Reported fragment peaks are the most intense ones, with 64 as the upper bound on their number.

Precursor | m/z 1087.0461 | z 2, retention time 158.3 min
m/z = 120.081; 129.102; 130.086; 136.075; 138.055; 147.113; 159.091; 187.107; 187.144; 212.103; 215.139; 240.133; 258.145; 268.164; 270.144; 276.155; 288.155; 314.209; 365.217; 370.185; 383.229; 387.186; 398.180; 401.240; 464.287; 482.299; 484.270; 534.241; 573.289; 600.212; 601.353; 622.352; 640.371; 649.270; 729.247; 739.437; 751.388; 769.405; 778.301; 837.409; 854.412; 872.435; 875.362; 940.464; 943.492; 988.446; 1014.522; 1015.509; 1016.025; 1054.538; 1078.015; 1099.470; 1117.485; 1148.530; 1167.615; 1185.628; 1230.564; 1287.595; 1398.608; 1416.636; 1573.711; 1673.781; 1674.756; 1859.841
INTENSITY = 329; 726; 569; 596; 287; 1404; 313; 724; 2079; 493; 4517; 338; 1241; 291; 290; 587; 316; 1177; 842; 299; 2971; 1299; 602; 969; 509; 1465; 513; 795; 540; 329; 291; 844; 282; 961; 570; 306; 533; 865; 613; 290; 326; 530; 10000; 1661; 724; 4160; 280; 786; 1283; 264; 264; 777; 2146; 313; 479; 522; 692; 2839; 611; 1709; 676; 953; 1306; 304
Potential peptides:
- (ac)-SLVSVTKEGLELPEDEEEK | very strong
Elemental formula: C93H153N21O38; Precursor mass error: +4.2 ppm; Share of listed intensity explained: 62%; Observed mass: 2172.078 Da
Explained peaks: 129.102 y1-H2O, 130.086 y1-NH3, 147.113 y1, 187.107 internal-VS, 215.139 a2, 258.145 y2-H2O, 270.144 internal-SVT-H2O, 276.155 y2, 288.155 internal-SVT, 314.209 a3, 387.186 y3-H2O, 534.241 y4, 600.212 internal-PEDEE, 649.270 y5, 739.437 b7-H2O, 778.301 y6, 875.362 y7, 940.464 b17-H2O(2+), 988.446 y8, 1099.470 y9-H2O, 1117.485 y9, 1167.615 b11-H2O, 1185.628 b11, 1230.564 y10, 1287.595 y11, 1398.608 y12-H2O, 1416.636 y12

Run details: The origin of the sample is Homo sapiens. Recorded for this sample: material: colorectal tissue, microdissected cells (FFPE); clinical group: adenoma. The digest was prepared with trypsin. The method of fragmentation was HCD.